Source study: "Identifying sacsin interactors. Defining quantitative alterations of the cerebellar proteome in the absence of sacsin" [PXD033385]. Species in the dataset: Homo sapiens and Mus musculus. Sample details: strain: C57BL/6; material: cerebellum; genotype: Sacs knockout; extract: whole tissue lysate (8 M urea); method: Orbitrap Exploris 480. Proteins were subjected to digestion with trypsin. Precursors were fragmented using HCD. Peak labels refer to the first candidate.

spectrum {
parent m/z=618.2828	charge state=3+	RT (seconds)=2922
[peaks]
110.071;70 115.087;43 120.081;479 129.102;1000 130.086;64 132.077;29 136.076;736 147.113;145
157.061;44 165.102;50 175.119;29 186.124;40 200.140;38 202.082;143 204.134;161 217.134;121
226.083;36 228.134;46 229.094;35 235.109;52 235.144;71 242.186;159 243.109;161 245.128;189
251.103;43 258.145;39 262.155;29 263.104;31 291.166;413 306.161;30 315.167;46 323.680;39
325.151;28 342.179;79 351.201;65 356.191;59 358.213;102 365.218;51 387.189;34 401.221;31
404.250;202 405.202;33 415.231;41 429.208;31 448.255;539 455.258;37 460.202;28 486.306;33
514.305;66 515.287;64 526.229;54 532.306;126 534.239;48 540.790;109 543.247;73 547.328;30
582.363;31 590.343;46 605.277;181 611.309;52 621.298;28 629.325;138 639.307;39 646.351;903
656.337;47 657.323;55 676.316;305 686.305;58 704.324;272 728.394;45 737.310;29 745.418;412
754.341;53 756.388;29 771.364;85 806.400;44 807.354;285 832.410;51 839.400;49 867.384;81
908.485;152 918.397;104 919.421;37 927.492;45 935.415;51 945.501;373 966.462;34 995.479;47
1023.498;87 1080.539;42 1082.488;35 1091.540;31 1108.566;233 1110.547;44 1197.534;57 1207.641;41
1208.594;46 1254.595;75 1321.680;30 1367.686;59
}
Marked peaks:
mz,ion
147.113,y1
405.202,y3
534.239,y4
605.277,y5
676.316,y6
807.354,y7
935.415,y8
1082.488,y9
202.082,b2
315.167,b3
429.208,b4
543.247,b5
656.337,b6
771.364,b7
129.102,y1-18
130.086,y1-17
258.145,y2-18
387.189,y3-18
918.397,y8-17
526.229,b5-17
639.307,b6-17
754.341,b7-17
342.179,internal NLN
455.258,internal LNNI
120.081,immonium F
Proposed sequence: SNLNNIDFQMAAEEEK
ID confidence: almost certain
Mods: none | Explained intensity: 30% | Cleavages seen: 13 of 15 | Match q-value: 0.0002 | Protein's organism: Mus musculus | Precursor neutral mass: 1851.827 Da | Order not shown by the fragments: S1-N2
Likely interfering peptide: LKPFLGSSDYVNQISGK, charge 3, m/z 618.33; its peaks: y2 204.134, b2 242.186, y3 291.166, y4 404.250, b4 486.306, y5 532.306, y6 646.351, y7 745.418, y8 908.485, b9 945.501, b10 1108.566, y10 1110.547, b11 1207.641, y12 1254.595, b12 1321.680, y13 1367.686